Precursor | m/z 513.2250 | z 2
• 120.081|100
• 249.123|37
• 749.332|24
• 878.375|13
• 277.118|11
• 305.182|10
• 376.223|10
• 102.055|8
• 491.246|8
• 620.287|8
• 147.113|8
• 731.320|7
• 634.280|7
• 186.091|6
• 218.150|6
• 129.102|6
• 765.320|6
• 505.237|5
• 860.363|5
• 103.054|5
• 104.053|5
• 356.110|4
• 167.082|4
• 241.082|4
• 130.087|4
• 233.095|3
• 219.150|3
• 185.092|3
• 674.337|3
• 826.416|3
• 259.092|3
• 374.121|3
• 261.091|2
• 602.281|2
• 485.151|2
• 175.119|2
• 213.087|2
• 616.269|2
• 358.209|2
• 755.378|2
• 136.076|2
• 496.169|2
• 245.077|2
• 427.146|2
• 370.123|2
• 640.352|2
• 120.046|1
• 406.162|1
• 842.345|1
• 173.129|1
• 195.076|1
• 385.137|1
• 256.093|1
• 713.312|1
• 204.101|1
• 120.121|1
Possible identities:
  FEEEDASAK - 99%
Mods: none | Molecular formula: C43H64N10O19 | Theoretical neutral mass: 1024.4349 Da | Cleavages seen: 8 of 8 | Precursor neutral mass: 1024.435 Da | Order taken from the database: none
Matched peaks: immonium E (102.055) | immonium F (120.081) | y1-18 (129.102) | y1-17 (130.087) | y1 (147.113) | y2 (218.150) | internal EE-18 (241.082) | internal ED (245.077) | a2 (249.123) | internal EE (259.092) | b2 (277.118) | y3 (305.182) | internal EED-18 (356.110) | y4-18 (358.209) | internal EED (374.121) | y4 (376.223) | b3 (406.162) | y5 (491.246) | y6-18 (602.281) | y6 (620.287) | y7-18 (731.320) | y7 (749.332) | y8-18 (860.363) | y8 (878.375)

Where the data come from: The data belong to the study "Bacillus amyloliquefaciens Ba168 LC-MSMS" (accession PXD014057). The biological material was derived from Bacillus amyloliquefaciens. Proteolysis: trypsin. Acquisition was done on Q Exactive.